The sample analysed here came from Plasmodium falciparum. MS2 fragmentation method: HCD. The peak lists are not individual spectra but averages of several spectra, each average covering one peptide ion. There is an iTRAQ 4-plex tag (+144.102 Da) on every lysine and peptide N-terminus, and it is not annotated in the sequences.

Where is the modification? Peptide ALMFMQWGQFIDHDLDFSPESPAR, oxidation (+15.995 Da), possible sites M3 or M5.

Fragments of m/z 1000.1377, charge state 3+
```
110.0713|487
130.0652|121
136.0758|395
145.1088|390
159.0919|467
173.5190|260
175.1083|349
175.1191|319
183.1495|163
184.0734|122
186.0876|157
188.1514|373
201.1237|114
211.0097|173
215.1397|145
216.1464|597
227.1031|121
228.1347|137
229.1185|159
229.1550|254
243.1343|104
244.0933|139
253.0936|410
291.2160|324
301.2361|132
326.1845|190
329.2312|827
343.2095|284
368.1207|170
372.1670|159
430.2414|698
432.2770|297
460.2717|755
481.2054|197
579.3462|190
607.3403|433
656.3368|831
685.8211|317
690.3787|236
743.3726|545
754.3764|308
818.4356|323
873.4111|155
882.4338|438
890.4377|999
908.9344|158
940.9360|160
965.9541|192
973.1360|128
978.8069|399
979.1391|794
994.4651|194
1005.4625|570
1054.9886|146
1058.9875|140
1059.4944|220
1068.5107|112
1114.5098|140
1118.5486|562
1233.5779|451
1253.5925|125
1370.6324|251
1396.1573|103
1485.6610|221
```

The observation of b3 at 460.2717 and b4 at 607.3403 is consistent with M5 and inconsistent with M3. Position of the modification: M5. Written out: ALMFM[+15.9949]QWGQFIDHDLDFSPESPAR.

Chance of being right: 99%
Interpreted peaks:
110.0713: Imm-H
145.1088: whole tag
159.0919: Imm-W
175.1191: y1
186.0876: int(GQ)
188.1514: a1
201.1237: int(ID-CO)
216.1464: b1
227.1031: int(PE)
229.1185: int(ID)
253.0936: int(DH)
301.2361: a2
326.1845: y3-NH3
329.2312: b2
343.2095: y3
368.1207: int(DHD)
372.1670: int(QWG)
430.2414: y4
432.2770: a3
460.2717: b3
481.2054: int(IDHD)
579.3462: a4
607.3403: b4
656.3368: y6
685.8211: y12++
690.3787: b5-CH4SO
743.3726: y7
754.3764: b5
818.4356: b6-CH4SO
873.4111: y15++
882.4338: b6
890.4377: y8
940.9360: b14++
965.9541: y17++
978.8069: precursor-CH4SO+++
979.1391: precursor-CH4SO+++ M+1
994.4651: precursor-NH3+++
1005.4625: y9
1054.9886: b16++
1058.9875: y18++
1059.4944: y18++ M+1
1068.5107: b7
1114.5098: y19-NH3++
1118.5486: y10
1233.5779: y11
1253.5925: b9
1370.6324: y12
1485.6610: y13